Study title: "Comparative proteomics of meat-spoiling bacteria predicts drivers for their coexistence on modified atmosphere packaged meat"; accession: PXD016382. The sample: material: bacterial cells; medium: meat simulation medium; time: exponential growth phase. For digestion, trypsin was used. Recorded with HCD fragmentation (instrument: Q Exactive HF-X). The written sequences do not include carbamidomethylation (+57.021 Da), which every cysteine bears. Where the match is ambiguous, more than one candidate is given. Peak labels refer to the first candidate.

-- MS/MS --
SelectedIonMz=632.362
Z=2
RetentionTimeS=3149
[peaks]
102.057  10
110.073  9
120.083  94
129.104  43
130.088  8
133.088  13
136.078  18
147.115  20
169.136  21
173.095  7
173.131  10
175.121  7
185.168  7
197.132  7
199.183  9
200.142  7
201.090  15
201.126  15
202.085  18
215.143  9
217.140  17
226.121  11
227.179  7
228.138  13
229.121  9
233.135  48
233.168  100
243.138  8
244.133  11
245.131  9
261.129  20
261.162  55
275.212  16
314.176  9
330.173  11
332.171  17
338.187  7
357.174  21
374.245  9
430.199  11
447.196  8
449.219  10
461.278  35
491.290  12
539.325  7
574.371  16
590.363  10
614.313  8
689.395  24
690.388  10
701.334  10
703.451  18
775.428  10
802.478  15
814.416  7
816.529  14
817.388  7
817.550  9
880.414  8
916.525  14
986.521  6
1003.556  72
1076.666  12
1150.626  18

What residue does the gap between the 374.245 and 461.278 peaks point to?
The gap comes to 87.033. The residue that fits is serine (S), residue mass 87.032.

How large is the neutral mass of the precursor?
Neutral mass: 1262.709 Da; formula: (m/z − 1.00728) × 2.

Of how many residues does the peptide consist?
Length: 11 residues.

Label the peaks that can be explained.
147.115 -> y(1); 374.245 -> y(3); 461.278 -> y(4); 689.395 -> y(6); 802.478 -> y(7); 916.525 -> y(8); 1150.626 -> y(10); 261.162 -> b(2); 1003.556 -> b(9); 129.104 -> y(1)-H2O; 130.088 -> y(1)-NH3; 244.133 -> y(2)-NH3; 233.168 -> a(2); 173.131 -> internal-IS-CO; 200.142 -> internal-NL-CO; 201.126 -> internal-IS; 202.085 -> internal-SN; 228.138 -> internal-NL; 229.121 -> internal-LD; 430.199 -> internal-SNLD; 120.083 -> imm(F)

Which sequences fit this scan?
- IFSNLDISLNK, 0.99

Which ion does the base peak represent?
m/z 233.168 is a(2): the first 2 residues (IF), charge 1+, minus CO.